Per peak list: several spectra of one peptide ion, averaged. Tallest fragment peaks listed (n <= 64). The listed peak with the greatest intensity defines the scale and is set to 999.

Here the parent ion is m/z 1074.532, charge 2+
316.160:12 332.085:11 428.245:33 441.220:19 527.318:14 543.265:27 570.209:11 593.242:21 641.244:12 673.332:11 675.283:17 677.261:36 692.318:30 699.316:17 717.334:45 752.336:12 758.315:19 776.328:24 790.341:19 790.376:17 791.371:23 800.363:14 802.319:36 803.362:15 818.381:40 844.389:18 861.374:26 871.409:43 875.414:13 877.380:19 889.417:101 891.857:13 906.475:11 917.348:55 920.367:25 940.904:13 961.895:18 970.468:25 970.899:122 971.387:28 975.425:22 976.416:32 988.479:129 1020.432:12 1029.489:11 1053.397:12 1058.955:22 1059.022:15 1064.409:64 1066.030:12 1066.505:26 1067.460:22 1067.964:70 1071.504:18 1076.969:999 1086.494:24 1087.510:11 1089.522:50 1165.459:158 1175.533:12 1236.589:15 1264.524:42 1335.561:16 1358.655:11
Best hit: TTFNEVVAVTGDGTNDAPALR
How sure: good, 90%
Next best: nothing close
Monoisotopic mass: 2147.0495 Da
Cleavages seen: 6 of 20
Order taken from the database: T1-E5, A8-T10, D12-D16, A17-R21
Identified fragments: {"y5": 527.318, "b5": 593.242, "b6-NH3": 675.283, "b6": 692.318, "b7": 791.371, "b8-H2O": 844.389, "y10": 1029.489, "y11": 1086.494, "y11 iso1": 1087.510}

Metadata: Material from Zea mays was analysed. Peptide fragmentation: CID.